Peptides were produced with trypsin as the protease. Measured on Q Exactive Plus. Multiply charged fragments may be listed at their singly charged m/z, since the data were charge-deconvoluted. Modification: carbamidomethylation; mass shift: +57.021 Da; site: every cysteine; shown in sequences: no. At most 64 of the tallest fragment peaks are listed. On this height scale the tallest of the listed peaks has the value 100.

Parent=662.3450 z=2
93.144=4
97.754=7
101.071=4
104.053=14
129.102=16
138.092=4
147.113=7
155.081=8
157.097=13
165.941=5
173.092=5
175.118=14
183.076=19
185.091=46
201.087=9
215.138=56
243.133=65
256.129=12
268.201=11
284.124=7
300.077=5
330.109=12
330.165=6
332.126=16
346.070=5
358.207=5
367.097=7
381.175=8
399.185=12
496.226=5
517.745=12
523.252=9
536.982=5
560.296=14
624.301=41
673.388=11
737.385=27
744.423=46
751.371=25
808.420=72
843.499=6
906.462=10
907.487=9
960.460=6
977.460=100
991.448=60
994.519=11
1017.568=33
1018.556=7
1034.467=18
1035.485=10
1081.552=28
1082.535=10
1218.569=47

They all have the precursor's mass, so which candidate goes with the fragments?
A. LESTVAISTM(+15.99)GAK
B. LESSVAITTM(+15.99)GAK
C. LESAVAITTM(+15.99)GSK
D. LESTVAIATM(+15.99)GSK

LESSVAITTM(+15.99)GAK, labeled B. Totals of matched b and y ions: 6 for A, 10 for B, 5 for C and 5 for D.

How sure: 0.99
Fragment ions: 147.113: y1 +K | 523.252: y5 | 624.301: y6 +T | 737.385: y7 +I | 808.420: y8 +A | 907.487: y9 +V | 994.519: y10 +S | 1081.552: y11 +S | 243.133: b2 +LE | 330.165: b3 +S | 129.102: y1-H2O | 358.207: y4-CH4SO | 673.388: y7-CH4SO | 744.423: y8-CH4SO | 399.185: b4-H2O | 215.138: a2 | 104.053: imm. M